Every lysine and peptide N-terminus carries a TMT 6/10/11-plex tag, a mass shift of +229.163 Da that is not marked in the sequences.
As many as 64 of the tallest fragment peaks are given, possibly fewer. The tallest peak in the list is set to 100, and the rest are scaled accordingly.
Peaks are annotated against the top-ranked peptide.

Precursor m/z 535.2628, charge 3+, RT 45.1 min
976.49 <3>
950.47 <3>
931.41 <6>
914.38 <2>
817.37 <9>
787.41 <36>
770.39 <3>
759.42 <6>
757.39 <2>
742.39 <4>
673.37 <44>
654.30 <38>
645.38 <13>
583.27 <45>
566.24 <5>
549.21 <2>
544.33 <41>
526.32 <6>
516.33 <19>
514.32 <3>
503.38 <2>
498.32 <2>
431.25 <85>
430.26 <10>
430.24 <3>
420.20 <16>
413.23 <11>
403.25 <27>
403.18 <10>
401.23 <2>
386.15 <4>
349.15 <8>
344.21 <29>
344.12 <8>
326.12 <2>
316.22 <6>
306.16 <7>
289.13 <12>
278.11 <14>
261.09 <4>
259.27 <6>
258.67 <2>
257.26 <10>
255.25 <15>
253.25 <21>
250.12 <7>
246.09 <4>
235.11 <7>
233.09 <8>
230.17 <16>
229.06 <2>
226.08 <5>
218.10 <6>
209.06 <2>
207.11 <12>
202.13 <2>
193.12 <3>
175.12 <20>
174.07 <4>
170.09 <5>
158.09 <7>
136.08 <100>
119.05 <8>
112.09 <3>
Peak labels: 175.12 -> y1+ +R; 306.16 -> y2+ +M; 420.20 -> y3+ +N; 583.27 -> y4+ +Y; 654.30 -> y5+ +A; 817.37 -> y6+ +Y; 931.41 -> y7+ +N; 344.21 -> b1+ +N; 431.25 -> b2+ +S; 544.33 -> b3+ +L; 673.37 -> b4+ +E; 787.41 -> b5+ +N; 950.47 -> b6+ +Y; 158.09 -> y1-NH3+; 289.13 -> y2-NH3+; 403.18 -> y3-NH3+; 566.24 -> y4-NH3+; 914.38 -> y7-NH3+; 413.23 -> b2-H2O+; 526.32 -> b3-H2O+; 770.39 -> b5-NH3+; 316.22 -> a1+; 403.25 -> a2+; 516.33 -> a3+; 645.38 -> a4+; 759.42 -> a5+; 207.11 -> int. YA-CO; 218.10 -> int. NM-CO; 235.11 -> int. YA; 246.09 -> int. NM; 250.12 -> int. NY-CO; 278.11 -> int. NY; 349.15 -> int. NYA; 112.09 -> imm(R-NH3); 136.08 -> imm(Y); 230.17 -> whole tag
Hits:
- NSLENYAYNMR: very high
PTMs: only the fixed ones
Intensity explained: 82%
Bond coverage: 10 of 10
Neutral mass: 1602.767 Da

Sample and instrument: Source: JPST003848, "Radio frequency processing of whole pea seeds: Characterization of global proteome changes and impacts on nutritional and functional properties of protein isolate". Sample origin: Lathyrus oleraceus subsp. oleraceus. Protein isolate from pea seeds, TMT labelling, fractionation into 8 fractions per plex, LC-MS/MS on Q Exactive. Experimental condition: material: seed protein isolate. Digestion protease: trypsin. Mass spectrometer: Q Exactive.